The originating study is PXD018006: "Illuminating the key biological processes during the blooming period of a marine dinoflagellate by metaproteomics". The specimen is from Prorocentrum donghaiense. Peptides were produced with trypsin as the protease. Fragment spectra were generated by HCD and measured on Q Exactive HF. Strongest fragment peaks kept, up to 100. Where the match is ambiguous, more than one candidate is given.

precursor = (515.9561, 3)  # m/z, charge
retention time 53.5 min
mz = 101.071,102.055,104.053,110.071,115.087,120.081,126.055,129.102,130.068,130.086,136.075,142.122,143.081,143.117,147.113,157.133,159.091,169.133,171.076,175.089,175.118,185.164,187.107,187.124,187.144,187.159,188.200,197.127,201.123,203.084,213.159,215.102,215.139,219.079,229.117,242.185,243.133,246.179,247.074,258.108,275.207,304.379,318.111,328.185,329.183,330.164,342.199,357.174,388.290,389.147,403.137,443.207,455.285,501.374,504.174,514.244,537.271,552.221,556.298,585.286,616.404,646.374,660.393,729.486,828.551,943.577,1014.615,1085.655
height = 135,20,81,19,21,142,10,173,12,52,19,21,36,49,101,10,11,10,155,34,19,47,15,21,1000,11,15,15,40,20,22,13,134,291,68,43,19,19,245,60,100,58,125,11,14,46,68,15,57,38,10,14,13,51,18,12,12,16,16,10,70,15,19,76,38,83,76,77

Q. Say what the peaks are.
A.
  187.144 a2
  219.079 internal DM-CO
  247.074 internal DM
  129.102 y1-H2O
  215.139 b2
  318.111 internal DMA
  147.113 y1
  275.207 y2
  943.577 y8
  104.053 M immonium
  1085.655 y10
  729.486 y6
  1014.615 y9
  616.404 y5
  342.199 internal LDI
  229.117 internal LD
  258.108 internal AAD
  388.290 y3
  130.086 y1-NH3
  501.374 y4
  185.164 internal VL-CO
  330.164 b3
  242.185 internal LK
  201.123 internal LD-CO
  828.551 y7
  389.147 internal DMAA
  143.081 internal AA
  175.089 internal MA-CO
  213.159 internal VL
  115.087 internal AA-CO
  203.084 internal MA
  357.174 internal AADV
  197.127 b2-H2O
  187.107 internal DV-CO
  215.102 internal DV
  455.285 internal LDIL
  328.185 internal DVL

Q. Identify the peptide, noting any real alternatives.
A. TLDMAADVLDILKK
Chance of being right: 99%

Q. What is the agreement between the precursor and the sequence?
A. Compared with the calculated m/z (515.9567), the error amounts to -1.2 ppm.

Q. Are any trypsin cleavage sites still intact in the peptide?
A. Missed sites: 1, after K13.

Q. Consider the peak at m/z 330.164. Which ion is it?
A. That peak, m/z 330.164, is b3: the first 3 residues (TLD), charge 1+.